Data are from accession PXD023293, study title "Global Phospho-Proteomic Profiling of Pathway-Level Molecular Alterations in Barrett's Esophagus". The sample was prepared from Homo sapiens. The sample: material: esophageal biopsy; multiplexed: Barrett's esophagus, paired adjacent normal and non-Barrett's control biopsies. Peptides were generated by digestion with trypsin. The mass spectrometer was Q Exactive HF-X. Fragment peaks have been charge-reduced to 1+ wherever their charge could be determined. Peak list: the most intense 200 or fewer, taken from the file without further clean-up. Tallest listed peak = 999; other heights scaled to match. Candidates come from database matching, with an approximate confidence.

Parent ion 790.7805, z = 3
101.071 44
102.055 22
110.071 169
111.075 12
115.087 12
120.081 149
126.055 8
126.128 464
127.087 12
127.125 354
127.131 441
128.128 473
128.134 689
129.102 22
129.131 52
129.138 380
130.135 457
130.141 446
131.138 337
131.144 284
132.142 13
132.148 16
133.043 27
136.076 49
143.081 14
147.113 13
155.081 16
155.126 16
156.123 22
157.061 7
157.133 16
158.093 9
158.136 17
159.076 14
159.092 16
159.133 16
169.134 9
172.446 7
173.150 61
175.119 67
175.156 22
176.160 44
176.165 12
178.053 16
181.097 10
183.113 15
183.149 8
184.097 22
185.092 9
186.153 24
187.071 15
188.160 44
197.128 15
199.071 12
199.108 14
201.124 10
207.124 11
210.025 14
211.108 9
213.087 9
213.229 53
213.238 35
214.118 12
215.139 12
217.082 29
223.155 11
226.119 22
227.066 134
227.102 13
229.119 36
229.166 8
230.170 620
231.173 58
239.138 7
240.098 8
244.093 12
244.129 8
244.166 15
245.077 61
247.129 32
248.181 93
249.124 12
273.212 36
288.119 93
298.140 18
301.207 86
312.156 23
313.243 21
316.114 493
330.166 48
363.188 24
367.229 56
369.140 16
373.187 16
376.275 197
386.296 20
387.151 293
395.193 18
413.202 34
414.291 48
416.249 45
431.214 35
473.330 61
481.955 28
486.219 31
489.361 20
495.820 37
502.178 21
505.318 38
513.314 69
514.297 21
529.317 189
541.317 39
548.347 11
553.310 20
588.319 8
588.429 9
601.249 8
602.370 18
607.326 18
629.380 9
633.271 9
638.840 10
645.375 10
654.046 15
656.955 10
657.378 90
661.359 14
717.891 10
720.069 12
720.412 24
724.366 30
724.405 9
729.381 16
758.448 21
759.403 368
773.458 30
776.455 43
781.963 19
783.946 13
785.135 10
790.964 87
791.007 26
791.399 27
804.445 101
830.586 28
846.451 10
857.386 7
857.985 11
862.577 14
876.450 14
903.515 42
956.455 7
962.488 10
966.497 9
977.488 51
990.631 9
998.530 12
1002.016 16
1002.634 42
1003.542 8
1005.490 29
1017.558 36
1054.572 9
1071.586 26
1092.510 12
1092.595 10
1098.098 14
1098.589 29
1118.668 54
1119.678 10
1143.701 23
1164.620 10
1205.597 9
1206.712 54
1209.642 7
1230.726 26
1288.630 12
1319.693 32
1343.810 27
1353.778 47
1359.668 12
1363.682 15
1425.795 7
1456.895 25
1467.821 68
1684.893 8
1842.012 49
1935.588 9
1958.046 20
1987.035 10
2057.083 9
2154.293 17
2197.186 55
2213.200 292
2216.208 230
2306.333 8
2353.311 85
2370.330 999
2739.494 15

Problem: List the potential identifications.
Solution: (+229.16)-ALDQFVNFSEQK(+229.16)EK(+229.16) [0.99]

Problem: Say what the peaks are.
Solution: 2370.330 parent, 128.134 reporter, 230.170 tag ion, 128.128 reporter, 126.128 reporter, 130.135 reporter, 130.141 reporter, 127.131 reporter, 129.138 reporter, 127.125 reporter, 131.138 reporter, 131.144 reporter, 376.275 y1, 529.317 b3, 120.081 immonium F, 804.445 b5, 657.378 b4, 301.207 b1, 1467.821 y8, 231.173 tag ion isotope, 1206.712 y6, 129.131 reporter, 1842.012 y11, 414.291 b2, 1353.778 y7, 101.071 immonium Q, 776.455 a5, 903.515 b6, 505.318 y2, 495.820 y4 2+, 1017.558 b7, 273.212 a1, 102.055 immonium E, 386.296 a2, 132.148 reporter isotope, 1363.682 b10-NH3, 862.577 y3, 132.142 reporter isotope, 783.946 y9 2+, 1164.620 b8, 990.631 y4, 629.380 a4

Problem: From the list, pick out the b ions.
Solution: b1, b2, b3, b4, b5, b6, b7 and b8.

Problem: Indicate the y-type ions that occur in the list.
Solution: y1, y2, y3, y4, y6, y7, y8, y9 and y11.